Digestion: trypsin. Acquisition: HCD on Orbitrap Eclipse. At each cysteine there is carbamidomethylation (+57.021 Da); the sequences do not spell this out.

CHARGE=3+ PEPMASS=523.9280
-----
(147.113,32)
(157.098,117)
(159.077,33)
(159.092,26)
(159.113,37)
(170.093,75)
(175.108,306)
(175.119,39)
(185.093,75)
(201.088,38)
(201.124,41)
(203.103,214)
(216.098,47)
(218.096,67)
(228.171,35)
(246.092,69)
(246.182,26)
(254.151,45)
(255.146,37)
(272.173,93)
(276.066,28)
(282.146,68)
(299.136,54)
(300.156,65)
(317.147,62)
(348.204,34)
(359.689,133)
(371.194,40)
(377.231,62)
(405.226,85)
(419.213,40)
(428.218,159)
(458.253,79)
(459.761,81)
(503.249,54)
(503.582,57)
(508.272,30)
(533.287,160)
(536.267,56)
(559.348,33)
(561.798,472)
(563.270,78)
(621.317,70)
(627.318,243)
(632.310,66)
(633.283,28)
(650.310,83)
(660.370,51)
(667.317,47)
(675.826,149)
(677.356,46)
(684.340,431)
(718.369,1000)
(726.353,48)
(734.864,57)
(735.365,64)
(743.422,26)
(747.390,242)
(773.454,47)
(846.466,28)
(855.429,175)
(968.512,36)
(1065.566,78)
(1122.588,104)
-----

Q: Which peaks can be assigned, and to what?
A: y1 175.119, y2 272.173, y3 458.253, y4 621.317, y5 718.369, y5^2+ 359.689, y6 855.429, y6^2+ 428.218, y7 968.512, y8 1065.566, y8^2+ 533.287, y9 1122.588, y9^2+ 561.798, y10^2+ 627.318, y11^2+ 684.340, y12^2+ 734.864, b2 203.103, b3 317.147, y2-NH3 255.146, y11-NH3^2+ 675.826, y12-NH3^2+ 726.353, b2-H2O 185.093, b3-H2O 299.136, a2 175.108, internal-TN 216.098, internal-NM-CO 218.096, internal-NM 246.092, internal-PLH 348.204, internal-GPLH 405.226, imm W 159.092, y12^2+ isotope 735.365

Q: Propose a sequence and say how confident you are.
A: TTNMGPLHPYWPR (high, 99%)

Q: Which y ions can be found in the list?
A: y1, y2, y3, y4, y5, y6, y7, y8, y9, y10, y11 and y12.

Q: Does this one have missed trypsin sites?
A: Count: 0.